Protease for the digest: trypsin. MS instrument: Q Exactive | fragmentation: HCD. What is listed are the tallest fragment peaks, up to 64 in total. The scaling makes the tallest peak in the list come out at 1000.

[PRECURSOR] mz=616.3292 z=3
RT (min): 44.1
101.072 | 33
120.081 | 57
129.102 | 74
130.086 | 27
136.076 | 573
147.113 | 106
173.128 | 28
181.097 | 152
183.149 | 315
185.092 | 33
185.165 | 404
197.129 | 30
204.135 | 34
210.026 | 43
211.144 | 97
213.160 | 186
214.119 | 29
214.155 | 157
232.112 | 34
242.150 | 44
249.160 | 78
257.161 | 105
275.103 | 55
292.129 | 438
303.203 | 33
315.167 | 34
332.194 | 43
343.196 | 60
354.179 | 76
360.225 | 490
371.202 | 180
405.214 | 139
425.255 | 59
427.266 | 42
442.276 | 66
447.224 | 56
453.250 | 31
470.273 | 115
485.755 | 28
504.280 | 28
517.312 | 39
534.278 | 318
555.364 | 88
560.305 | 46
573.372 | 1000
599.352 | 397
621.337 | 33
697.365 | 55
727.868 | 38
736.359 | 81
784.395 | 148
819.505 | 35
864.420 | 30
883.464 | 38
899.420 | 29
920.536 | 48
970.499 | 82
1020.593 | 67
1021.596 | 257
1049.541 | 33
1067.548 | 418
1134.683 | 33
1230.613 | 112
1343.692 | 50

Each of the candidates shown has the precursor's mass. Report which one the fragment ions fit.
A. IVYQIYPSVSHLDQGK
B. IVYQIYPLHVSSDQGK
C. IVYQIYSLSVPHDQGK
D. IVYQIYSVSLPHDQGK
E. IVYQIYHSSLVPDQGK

Answer: A

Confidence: 99%
Interpreted peaks:
* 147.113 = y1 +K
* 204.135 = y2 +G
* 332.194 = y3 +Q
* 447.224 = y4 +D
* 560.305 = y5 +L
* 697.365 = y6 +H
* 784.395 = y7 +S
* 883.464 = y8 +V
* 970.499 = y9 +S
* 485.755 = y9++
* 1067.548 = y10 +P
* 534.278 = y10++
* 1230.613 = y11 +Y
* 1343.692 = y12 +I
* 213.160 = b2 +IV
* 504.280 = b4 +YQ
* 129.102 = y1-H2O
* 130.086 = y1-NH3
* 315.167 = y3-NH3
* 1049.541 = y10-H2O
* 727.868 = y13-NH3++
* 599.352 = b5-H2O
* 185.165 = a2
* 185.092 = internal PS
* 214.155 = internal QI-CO
* 242.150 = internal QI
* 292.129 = internal YQ
* 405.214 = internal YQI
* 621.337 = internal PSVSHL
* 101.072 = imm Q
* 136.076 = imm Y